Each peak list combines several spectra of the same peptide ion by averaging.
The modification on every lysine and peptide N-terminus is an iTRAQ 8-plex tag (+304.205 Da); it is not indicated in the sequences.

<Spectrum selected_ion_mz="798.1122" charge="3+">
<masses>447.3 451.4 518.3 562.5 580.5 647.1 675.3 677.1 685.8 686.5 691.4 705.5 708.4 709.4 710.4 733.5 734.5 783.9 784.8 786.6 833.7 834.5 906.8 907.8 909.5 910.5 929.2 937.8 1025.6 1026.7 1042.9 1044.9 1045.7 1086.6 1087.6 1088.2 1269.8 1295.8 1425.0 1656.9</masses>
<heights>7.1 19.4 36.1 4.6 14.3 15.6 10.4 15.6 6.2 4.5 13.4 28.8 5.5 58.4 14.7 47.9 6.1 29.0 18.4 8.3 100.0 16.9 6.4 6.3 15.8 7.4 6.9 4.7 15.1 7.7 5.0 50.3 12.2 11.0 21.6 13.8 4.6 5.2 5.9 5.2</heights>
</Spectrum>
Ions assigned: 451.4 (y1), 580.5 (y2), 709.4 (y3), 909.5 (y5), 937.8 (y14++), 447.3 (b2), 518.3 (b3), 1025.6 (b8), 1269.8 (b10), 685.8 (b11++), 691.4 (y3-H2O), 675.3 (y9-H2O++), 929.2 (y14-H2O++), 677.1 (b11-H2O++), 733.5 (b12-H2O++), 833.7 (b14-H2O++), 710.4 (y3 M+1), 1026.7 (b8 M+1)
Ranked matches:
1) AAAPPPTDPFTLTVEEK	high
Elemental formula: C95[13C]14H174N24[15N]2O33

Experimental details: The sample analysed here came from Arabidopsis thaliana. Ion dissociation was performed by CID. MS2 resolution: low (0.5 m/z tolerance).